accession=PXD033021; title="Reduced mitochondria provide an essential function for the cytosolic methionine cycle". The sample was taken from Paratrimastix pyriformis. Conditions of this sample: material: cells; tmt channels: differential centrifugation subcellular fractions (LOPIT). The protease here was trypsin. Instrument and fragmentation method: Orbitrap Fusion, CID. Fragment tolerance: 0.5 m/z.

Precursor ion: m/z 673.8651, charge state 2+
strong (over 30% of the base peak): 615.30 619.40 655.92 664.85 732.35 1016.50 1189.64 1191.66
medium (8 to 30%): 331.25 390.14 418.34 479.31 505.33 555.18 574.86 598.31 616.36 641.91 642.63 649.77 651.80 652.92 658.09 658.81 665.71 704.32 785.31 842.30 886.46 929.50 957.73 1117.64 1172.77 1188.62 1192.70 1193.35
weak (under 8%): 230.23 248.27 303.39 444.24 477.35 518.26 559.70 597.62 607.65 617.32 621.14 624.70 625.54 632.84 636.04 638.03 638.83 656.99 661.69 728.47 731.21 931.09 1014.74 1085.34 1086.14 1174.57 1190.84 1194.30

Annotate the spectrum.
390.14 y(4); 518.26 y(6); 615.30 y(7); 728.47 y(8); 785.31 y(9); 929.50 y(11); 1016.50 y(12); 331.25 b(1); 418.34 b(2); 505.33 b(3); 619.40 b(5); 732.35 b(6); 886.46 b(8); 1172.77 b(12); 444.24 y(5)-NH3; 598.31 y(7)-NH3; 477.35 a(3); 664.85 p-H2O^2; 616.36 y(7) 13C

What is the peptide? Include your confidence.
(tmt)-TSSGGLPGAGASR
Posterior probability: 0.99
Other possibilities: none found

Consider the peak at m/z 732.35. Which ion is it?
Ion b(6) is the peak at m/z 732.35: the first 6 residues (TSSGGL), charge 1+.

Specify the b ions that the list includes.
b1, b2, b3, b5, b6, b8 and b12.

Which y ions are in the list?
y4, y6, y7, y8, y9, y11 and y12.

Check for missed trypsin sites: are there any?
No site was missed.